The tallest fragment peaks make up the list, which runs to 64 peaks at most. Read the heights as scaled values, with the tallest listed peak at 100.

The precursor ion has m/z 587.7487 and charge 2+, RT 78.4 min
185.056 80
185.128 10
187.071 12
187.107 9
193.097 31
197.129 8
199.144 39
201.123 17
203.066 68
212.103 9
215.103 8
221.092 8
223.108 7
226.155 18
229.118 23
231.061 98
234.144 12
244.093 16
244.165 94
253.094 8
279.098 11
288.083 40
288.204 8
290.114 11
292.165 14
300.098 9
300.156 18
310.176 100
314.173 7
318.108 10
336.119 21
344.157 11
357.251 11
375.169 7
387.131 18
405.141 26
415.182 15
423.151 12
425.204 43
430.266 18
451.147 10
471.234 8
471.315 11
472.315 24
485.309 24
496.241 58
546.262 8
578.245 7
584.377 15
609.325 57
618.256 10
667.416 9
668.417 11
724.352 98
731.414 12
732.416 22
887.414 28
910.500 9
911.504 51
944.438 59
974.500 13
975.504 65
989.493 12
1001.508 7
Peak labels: y2 +YK = 310.176 | y3 +D = 425.204 | y4 +A = 496.241 | y5 +I = 609.325 | y6 +D = 724.352 | y7 +Y = 887.414 | y8 +G = 944.438 | b2 +DD = 231.061 | b3 +G = 288.083 | b4 +Y = 451.147 | y2-H2O = 292.165 | a2 = 203.066 | a4 = 423.151 | int. IA = 185.128 | int. AD = 187.071 | int. GY-CO = 193.097 | int. DI-CO = 201.123 | int. GY = 221.092 | int. DI = 229.118 | int. YD = 279.098 | int. DIA = 300.156 | int. DGY = 336.119 | int. DIAD = 415.182
What it could be: {"DDGYDIADYK": "99%"}
Formula: C51H71N11O21; Bonds covered: 7 of 9; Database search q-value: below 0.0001; Neutral mass: 1173.483 Da; Residues whose order the peaks leave open: Y9-K10
Further peaks fit a co-eluting peptide: VVDQM[Oxidation]VGALPK, charge 2, m/z 586.82; its peaks: b2 = 199.144 | y2 = 244.165 | b3 = 314.173 | y3 = 357.251 | y5 = 485.309 | y6 = 584.377 | y7 = 731.414 | y9 = 974.500

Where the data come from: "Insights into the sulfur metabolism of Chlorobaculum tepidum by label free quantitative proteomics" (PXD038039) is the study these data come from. The material is from Chlorobaculum tepidum TLS. Protease used: trypsin. The method of fragmentation was HCD.